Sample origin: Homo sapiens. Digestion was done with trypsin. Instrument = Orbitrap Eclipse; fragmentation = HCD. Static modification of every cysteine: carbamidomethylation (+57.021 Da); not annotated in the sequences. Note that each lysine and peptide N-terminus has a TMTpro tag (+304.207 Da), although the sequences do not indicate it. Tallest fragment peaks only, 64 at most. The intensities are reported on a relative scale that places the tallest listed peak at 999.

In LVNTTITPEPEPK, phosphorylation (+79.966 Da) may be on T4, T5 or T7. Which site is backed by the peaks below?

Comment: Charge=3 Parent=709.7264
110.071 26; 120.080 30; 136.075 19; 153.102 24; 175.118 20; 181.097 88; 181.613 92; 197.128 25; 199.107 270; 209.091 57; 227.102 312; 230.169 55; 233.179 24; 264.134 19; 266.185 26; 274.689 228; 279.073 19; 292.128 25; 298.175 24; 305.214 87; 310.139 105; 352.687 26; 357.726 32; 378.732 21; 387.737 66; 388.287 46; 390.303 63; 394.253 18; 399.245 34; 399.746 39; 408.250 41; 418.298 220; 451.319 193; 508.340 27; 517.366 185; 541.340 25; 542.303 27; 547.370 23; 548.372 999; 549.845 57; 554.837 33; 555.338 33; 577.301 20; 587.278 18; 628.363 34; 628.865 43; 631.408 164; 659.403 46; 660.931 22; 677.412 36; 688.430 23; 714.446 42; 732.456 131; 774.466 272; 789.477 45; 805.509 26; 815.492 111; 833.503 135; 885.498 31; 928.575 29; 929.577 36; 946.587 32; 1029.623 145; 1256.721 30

site: T7 | peptide: LVNTTIT(ph)PEPEPK. T7, not T5, is consistent with b5 at 833.503 and b6 at 946.587. Placement on T7 fits b4 at 732.456, b5 at 833.503 and b6 at 946.587; placement on T4 does not.

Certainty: very strong
Ions assigned:
199.107 → int. PE-CO
209.091 → int. PE-H2O
227.102 → int. PE
274.689 → y2^2+
279.073 → int. T(ph)P
305.214 → cleaved tag
378.732 → y4-H2O^2+
387.737 → y4^2+
390.303 → a1
418.298 → b1
451.319 → y1
517.366 → b2
542.303 → y7-H3PO4^2+
548.372 → y2
631.408 → b3
659.403 → y3-H2O
677.412 → y3
714.446 → b4-H2O
732.456 → b4
774.466 → y4
805.509 → a5
815.492 → b5-H2O
833.503 → b5
885.498 → y5-H2O
928.575 → b6-H2O
946.587 → b6
1029.623 → b7-H3PO4